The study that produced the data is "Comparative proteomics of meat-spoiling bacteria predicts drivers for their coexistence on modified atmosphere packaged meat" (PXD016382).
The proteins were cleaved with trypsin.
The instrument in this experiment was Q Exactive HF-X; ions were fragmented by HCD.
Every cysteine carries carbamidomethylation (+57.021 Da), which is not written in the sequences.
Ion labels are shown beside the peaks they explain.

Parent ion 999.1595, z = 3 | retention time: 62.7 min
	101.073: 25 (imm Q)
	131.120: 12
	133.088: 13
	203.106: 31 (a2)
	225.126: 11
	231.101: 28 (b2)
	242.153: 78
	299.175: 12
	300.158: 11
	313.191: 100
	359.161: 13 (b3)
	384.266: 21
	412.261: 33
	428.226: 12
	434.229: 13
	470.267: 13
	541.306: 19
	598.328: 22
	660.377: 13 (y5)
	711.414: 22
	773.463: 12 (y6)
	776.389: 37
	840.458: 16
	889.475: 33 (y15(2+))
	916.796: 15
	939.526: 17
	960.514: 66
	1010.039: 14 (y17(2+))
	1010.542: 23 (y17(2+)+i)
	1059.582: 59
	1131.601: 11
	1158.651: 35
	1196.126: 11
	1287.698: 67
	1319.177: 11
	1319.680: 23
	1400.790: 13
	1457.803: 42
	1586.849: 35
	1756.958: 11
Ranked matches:
  TEQSCEEIIQELMSESQTVIEQQKK (60%)
Measured neutral mass: 2994.457 Da
Further peaks fit a co-eluting peptide: IQAVEGIEVVAINDLTDAK (2+, m/z 999.56): b2 242.153, b3 313.191, b4 412.261, y4 434.229, b5 541.306, b6 598.328, b7 711.414, y7 776.389, b8 840.458, b9 939.526, y9 960.514, y10 1059.582, y11 1158.651, y12 1287.698, y13 1400.790, y14 1457.803, y15 1586.849, y17 1756.958